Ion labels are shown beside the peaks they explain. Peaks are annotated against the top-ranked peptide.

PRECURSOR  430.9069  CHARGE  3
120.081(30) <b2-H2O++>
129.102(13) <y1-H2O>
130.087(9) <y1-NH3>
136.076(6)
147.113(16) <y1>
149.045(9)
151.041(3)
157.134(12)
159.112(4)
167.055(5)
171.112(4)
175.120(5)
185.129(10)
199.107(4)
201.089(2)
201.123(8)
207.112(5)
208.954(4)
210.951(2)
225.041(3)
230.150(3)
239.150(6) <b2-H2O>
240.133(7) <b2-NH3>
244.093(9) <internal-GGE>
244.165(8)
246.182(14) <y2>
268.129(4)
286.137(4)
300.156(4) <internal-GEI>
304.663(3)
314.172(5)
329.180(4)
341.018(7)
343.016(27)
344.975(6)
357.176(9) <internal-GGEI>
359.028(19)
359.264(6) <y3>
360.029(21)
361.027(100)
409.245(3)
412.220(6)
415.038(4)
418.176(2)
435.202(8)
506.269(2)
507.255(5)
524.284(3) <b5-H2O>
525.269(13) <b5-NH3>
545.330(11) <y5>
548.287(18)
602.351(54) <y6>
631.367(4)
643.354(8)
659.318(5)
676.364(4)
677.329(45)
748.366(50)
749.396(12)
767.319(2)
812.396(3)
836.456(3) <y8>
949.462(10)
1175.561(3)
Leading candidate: QKPTSFGGEIVK
Confidence in the match: very strong
PTMs: none
Mass error: +0.7 ppm
Intensity explained: 30%
Bond coverage: 6 of 11
Measured neutral mass: 1289.699 Da
Residues the ladder does not order: Q1-T4, S5-F6, G8-E9

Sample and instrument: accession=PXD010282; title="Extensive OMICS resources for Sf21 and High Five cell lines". The study covers Spodoptera frugiperda and Trichoplusia ni. Sample details: strain: High Five; material: cells; extract: tryptic peptides, high pH reversed-phase prefractionated; method: MaxQuant Andromeda peak list, HCD FTMS. The peptides result from digestion with trypsin. Where isotope peaks gave a fragment's charge, it was converted to its singly charged m/z.